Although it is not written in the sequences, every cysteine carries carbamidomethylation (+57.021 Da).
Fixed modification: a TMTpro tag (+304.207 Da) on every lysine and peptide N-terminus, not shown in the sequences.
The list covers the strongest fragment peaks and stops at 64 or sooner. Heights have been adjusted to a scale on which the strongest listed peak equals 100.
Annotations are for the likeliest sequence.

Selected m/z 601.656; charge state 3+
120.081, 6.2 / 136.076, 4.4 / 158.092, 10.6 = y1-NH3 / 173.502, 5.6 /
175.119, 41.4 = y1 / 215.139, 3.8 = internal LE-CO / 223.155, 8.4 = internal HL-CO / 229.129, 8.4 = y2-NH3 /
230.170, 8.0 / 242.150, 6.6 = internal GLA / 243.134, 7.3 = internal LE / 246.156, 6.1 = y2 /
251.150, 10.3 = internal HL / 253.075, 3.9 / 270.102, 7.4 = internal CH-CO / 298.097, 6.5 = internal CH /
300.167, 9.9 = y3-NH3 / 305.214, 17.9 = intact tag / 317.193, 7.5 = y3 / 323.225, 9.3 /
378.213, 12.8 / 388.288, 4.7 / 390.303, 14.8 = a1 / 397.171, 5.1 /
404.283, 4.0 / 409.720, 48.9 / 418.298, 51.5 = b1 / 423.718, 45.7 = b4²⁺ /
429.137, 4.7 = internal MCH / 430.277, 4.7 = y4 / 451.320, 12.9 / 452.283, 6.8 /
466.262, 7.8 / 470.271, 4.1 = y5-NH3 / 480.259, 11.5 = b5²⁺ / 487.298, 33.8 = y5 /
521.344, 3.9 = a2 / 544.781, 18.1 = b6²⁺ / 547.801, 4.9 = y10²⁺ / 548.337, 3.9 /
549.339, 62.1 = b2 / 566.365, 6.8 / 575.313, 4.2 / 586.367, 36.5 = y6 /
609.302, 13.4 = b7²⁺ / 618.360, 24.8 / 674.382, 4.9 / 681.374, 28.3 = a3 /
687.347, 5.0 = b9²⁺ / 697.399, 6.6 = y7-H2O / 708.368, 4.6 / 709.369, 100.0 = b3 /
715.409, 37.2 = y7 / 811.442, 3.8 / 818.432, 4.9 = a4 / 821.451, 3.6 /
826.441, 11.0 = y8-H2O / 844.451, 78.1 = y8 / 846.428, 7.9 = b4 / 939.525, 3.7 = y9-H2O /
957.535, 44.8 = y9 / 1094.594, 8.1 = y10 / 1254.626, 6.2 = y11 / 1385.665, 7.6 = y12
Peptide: IMCHLEEVGLAAR (confidence 99%)
Mods: only the fixed ones
Chemical formula: C71[13C]7H132N20[15N]2O22S2
Bonds covered: 12 of 12
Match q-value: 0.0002
Protein match: Protein deacetylase HDAC6 (Hdac6, A0A8I6GM68)
Protein positions: 540-552
Observed mass: 1801.946 Da

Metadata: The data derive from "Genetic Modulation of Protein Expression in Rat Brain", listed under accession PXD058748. The sample is from Rattus norvegicus. Recorded for this sample: material: whole brain. The digest was prepared with trypsin. Mass spectrometer Orbitrap Fusion, fragmentation HCD.